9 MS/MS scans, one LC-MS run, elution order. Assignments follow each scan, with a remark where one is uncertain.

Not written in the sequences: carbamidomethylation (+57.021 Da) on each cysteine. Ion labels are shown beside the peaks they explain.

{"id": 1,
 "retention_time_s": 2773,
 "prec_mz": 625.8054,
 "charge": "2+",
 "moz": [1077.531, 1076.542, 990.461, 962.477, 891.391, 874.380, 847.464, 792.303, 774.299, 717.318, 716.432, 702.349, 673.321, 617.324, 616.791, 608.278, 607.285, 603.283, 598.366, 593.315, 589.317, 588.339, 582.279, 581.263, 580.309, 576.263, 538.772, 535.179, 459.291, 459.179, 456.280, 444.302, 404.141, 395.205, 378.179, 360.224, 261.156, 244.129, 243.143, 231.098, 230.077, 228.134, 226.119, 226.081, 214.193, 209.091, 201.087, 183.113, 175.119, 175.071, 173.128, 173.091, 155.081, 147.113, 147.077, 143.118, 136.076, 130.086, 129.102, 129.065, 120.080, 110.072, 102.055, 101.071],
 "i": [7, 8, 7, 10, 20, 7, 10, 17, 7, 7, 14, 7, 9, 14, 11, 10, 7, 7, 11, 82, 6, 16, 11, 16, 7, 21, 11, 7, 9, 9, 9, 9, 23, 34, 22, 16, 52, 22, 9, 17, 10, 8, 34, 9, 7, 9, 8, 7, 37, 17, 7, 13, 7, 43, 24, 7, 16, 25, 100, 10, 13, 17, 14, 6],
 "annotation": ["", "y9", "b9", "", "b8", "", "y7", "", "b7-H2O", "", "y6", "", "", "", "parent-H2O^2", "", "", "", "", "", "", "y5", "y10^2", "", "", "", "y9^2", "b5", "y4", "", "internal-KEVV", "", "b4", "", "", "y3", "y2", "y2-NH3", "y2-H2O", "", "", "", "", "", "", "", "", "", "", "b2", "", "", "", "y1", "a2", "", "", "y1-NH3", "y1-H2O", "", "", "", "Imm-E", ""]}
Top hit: SSNDMKEVVNK (secure, 99%)
Precursor error: -0.8 ppm
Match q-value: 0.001
Precursor neutral mass: 1249.596 Da
Cleavage: one end was not made by the enzyme

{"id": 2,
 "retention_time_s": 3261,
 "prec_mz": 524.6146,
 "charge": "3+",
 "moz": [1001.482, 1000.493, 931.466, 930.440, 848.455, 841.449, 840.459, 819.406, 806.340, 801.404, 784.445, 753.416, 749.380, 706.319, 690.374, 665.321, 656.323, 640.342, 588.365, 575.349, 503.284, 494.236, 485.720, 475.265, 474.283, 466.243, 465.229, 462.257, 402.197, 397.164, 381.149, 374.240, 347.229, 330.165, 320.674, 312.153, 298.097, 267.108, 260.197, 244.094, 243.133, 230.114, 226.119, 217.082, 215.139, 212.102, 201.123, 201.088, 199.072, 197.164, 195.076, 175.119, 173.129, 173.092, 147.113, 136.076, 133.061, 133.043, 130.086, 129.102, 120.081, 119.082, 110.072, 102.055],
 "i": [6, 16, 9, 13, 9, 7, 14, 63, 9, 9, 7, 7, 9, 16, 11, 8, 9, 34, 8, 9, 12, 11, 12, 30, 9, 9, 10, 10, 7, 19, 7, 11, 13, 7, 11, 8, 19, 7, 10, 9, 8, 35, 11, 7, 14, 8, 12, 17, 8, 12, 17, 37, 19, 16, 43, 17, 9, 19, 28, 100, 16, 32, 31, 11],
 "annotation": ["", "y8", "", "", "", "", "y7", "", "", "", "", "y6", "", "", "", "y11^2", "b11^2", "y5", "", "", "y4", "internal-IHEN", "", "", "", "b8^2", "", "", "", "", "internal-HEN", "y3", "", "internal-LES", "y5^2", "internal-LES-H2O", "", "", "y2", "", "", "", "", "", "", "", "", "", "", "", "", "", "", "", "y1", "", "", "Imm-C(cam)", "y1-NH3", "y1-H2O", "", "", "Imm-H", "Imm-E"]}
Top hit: KLESLCSIHENIK isolated at M+1 (secure, 99%)
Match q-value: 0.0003
Precursor neutral mass: 1570.822 Da (M+1 peak)

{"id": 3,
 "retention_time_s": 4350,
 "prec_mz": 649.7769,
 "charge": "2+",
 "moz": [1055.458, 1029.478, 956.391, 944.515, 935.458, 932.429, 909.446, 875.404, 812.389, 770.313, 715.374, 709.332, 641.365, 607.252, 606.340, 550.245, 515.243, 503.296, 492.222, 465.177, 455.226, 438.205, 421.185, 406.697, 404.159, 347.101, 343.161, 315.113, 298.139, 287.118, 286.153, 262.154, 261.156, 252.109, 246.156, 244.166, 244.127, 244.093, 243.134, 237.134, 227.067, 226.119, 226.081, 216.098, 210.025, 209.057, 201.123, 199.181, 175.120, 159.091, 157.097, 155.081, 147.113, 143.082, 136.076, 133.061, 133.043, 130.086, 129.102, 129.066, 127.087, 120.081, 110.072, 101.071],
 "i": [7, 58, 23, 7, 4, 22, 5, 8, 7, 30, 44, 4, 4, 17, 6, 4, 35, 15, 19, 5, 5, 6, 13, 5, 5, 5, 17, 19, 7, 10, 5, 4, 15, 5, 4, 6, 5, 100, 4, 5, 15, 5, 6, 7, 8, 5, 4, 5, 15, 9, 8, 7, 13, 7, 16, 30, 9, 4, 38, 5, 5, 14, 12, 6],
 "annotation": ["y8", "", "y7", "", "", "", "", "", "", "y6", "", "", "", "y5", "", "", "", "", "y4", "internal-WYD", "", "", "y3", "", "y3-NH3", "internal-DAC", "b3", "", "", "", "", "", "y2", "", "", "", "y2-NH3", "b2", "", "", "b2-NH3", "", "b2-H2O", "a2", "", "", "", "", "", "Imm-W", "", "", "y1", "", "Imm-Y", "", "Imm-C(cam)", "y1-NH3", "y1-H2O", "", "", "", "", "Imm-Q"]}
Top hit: DQVWYDACNK (secure, 99%)
Precursor error: -0.4 ppm
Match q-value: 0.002
Precursor neutral mass: 1297.539 Da
Cleavage: one end was not made by the enzyme

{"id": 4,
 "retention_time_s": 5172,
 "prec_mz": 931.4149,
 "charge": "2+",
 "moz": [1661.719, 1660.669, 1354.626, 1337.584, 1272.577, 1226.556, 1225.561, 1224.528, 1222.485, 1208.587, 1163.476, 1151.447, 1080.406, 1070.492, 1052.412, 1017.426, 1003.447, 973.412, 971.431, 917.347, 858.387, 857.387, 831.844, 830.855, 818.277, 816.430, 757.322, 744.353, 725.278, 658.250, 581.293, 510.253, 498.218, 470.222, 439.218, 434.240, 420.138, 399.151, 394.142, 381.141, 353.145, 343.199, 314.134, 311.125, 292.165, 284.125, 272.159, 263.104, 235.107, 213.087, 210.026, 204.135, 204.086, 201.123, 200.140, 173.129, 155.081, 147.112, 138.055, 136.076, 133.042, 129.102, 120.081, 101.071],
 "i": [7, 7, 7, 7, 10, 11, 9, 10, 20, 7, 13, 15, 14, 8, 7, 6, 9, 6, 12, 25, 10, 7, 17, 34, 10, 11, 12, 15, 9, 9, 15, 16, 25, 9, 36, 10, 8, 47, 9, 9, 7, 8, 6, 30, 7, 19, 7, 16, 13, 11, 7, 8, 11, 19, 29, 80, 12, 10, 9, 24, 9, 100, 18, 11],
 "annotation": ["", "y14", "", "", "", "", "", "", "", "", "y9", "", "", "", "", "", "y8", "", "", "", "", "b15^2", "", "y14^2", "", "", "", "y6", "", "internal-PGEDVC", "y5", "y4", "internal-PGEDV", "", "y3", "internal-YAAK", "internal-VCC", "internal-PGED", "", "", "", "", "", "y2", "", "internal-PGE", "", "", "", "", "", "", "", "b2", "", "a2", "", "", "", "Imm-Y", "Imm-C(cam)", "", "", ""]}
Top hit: TVPGEDVCCVYAAKYE isolated at M+1 (secure, 99%)
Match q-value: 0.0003
Precursor neutral mass: 1860.815 Da (M+1 peak)

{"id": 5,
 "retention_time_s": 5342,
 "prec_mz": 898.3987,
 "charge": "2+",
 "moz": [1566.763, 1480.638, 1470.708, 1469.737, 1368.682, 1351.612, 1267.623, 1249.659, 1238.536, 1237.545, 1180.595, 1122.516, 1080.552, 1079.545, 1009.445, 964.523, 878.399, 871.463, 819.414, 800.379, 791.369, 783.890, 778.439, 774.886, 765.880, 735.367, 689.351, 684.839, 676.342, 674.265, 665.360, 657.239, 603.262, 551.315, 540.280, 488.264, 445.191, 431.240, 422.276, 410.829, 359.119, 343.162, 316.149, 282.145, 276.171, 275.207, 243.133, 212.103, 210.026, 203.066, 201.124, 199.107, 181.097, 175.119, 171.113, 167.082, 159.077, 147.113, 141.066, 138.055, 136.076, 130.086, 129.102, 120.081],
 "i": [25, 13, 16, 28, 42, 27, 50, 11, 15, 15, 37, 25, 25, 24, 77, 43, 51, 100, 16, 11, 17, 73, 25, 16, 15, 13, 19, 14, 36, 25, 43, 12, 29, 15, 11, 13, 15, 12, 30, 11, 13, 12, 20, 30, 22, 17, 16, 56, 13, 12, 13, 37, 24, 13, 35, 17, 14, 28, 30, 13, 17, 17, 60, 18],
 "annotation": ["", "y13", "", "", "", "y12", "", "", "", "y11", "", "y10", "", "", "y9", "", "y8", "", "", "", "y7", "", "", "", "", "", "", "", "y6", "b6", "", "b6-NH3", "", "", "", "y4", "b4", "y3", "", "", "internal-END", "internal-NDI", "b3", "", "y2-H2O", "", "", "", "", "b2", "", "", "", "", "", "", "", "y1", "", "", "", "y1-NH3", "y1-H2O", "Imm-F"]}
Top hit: SDIENDIMSDTSGHFK (favoured, 75%); else anything else (outside chance, 25%)
Precursor neutral mass: 1794.783 Da

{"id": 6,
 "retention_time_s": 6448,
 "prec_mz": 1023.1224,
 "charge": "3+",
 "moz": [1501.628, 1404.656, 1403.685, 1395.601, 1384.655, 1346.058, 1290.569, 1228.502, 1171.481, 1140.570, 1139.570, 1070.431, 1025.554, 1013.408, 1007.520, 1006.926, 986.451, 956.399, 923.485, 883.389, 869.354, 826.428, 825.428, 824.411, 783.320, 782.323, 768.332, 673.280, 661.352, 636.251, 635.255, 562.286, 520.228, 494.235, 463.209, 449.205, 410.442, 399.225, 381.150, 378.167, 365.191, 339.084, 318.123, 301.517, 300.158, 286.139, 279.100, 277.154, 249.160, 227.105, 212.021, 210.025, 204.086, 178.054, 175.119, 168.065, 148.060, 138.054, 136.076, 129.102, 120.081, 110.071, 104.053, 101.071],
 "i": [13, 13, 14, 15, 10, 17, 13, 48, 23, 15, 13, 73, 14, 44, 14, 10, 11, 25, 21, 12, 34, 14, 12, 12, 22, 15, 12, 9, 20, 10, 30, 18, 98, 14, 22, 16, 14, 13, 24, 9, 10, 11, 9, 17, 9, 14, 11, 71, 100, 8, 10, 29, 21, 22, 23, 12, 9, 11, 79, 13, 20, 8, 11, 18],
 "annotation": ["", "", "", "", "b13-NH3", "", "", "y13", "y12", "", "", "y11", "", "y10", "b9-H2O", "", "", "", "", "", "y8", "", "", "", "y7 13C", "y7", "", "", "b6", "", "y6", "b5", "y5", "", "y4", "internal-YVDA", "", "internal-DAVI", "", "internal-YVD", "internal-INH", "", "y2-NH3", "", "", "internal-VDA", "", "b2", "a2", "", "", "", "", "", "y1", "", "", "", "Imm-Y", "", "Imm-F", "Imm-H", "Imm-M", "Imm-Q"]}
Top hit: IYVDAVINHMTGSYSGQGTGGSSFDGGACR isolated at M+3 (probable, 85%); else IYVDAVIN(+0.98)HMTGSYSGQGTGGSSFDGGACR isolated at M+2 (outside chance, 10%)
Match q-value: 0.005
Precursor neutral mass: 3066.345 Da (M+3 peak)

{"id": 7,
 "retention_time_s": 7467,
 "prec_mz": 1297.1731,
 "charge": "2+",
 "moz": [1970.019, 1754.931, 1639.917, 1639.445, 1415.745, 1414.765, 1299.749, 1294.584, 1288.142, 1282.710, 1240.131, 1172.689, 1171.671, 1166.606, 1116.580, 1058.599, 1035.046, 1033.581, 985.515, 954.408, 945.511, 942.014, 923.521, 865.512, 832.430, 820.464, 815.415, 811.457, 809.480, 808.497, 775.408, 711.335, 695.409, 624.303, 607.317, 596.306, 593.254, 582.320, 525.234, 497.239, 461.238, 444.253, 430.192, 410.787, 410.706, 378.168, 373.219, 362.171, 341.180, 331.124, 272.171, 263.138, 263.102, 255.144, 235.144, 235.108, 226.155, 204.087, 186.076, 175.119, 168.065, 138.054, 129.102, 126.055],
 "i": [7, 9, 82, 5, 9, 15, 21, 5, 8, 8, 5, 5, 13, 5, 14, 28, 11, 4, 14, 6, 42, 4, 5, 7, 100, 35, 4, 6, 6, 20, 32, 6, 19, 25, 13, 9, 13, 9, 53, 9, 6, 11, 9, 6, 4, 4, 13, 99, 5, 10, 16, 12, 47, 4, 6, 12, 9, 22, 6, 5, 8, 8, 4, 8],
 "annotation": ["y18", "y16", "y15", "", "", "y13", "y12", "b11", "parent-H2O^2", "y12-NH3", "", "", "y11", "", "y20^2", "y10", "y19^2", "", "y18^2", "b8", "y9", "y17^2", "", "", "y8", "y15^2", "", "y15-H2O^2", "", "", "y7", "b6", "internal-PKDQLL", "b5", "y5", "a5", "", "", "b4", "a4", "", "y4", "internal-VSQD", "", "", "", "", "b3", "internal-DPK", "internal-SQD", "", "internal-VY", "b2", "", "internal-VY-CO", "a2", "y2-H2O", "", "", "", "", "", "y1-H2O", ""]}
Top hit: DFVYVSQDPKDQLLLGPAYAT(+27.99)PK (probable, 85%); else anything else (outside chance, 15%)
Precursor error: +7.9 ppm
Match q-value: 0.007
Precursor neutral mass: 2592.332 Da

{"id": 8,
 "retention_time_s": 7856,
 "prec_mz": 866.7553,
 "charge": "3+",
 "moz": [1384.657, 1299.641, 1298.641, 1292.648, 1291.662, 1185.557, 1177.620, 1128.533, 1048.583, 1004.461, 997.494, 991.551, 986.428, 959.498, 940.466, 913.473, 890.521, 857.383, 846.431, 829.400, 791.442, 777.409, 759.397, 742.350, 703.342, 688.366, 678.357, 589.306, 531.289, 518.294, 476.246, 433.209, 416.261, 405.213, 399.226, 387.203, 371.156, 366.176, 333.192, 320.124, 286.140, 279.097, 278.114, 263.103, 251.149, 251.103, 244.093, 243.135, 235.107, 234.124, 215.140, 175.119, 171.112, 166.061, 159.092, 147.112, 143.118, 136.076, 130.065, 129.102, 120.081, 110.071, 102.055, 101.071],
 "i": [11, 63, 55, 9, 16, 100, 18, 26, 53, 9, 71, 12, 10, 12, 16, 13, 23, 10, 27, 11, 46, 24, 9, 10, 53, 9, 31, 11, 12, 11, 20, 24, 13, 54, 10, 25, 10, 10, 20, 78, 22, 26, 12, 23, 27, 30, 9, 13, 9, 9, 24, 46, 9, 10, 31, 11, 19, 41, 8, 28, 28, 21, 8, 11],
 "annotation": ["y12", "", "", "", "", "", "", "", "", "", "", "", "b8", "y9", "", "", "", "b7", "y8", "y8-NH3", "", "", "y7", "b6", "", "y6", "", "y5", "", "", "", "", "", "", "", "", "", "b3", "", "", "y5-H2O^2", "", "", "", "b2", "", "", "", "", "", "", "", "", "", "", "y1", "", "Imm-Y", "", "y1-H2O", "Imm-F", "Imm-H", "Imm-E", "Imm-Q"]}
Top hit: LHDYNVDEKVYDFLSAVQDQAK isolated at M+1 (secure, 99%)
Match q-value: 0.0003
Precursor neutral mass: 2597.244 Da (M+1 peak)

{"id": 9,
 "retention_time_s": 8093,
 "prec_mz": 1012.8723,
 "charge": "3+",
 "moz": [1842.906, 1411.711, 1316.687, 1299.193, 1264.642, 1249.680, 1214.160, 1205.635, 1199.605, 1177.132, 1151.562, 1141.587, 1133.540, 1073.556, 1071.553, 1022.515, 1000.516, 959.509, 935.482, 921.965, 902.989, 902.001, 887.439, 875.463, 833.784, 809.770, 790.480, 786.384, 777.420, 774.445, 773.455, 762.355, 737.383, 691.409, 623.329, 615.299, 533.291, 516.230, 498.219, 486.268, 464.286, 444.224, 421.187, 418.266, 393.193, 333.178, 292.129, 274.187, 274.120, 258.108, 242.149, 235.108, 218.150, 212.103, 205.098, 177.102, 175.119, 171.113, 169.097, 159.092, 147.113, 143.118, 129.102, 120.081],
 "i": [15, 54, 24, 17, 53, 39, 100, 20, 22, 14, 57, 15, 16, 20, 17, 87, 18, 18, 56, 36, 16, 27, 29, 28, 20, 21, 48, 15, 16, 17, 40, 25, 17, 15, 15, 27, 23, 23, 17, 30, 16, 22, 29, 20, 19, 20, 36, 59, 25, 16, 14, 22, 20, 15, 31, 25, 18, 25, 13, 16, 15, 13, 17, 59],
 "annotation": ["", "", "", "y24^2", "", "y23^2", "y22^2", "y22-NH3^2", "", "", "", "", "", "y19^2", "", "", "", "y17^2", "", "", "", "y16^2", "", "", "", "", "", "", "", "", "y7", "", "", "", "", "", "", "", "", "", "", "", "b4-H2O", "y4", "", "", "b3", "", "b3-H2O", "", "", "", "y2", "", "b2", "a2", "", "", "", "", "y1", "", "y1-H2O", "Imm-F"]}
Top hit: GFSFVAPALLDDHLPSRNPLDNQISLAK isolated at M+1 (probable, 90%)
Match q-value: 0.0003
Precursor neutral mass: 3035.595 Da (M+1 peak)

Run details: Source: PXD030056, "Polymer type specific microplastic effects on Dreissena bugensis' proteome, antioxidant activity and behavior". Sample organism: Dreissena rostriformis bugensis. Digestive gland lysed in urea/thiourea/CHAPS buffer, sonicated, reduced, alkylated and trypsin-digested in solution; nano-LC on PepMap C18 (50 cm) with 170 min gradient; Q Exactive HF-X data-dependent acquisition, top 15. The sample: material: digestive gland. Digest: trypsin. The mass spectrometer was Q Exactive HF-X.